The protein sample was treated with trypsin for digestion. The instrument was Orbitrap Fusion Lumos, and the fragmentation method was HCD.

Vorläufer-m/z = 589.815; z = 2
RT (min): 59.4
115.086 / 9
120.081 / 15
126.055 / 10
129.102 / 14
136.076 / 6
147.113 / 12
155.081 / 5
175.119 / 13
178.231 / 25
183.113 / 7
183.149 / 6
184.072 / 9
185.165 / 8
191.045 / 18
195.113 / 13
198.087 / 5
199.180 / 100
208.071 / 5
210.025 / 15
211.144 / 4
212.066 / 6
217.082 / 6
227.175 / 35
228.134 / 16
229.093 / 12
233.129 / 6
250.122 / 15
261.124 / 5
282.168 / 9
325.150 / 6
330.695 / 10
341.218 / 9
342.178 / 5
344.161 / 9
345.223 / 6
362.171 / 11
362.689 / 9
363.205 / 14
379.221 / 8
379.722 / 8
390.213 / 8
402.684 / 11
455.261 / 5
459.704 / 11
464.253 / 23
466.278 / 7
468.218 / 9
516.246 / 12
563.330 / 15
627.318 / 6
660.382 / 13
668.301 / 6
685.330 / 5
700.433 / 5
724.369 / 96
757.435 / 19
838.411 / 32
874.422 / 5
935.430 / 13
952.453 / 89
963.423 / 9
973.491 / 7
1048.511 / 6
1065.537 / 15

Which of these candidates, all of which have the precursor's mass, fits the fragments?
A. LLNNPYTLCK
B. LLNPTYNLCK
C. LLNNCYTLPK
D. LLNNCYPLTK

Option A: LLNNPYTLCK. Matched fragment ions of the b and y series: 13 for A, 8 for B, 9 for C and 9 for D.

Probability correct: 0.99
Peak labels: y1-H2O (129.10) | immonium Y (136.08) | y1 (147.11) | a2 (199.18) | b2 (227.18) | internal-LN (228.13) | internal-NN (229.09) | internal-PY-CO (233.13) | y2 (250.12) | internal-PY (261.12) | b3 (341.22) | internal-LNN (342.18) | internal-PYT-H2O (344.16) | internal-PYT (362.17) | y6 2+ (362.69) | y3 (363.21) | b4 (455.26) | y4 (464.25) | y8-NH3 2+ (468.22) | y5 (627.32) | y6 (724.37) | y7 (838.41) | y8-NH3 (935.43) | y8 (952.45) | y9-NH3 (1048.51) | y9 (1065.54)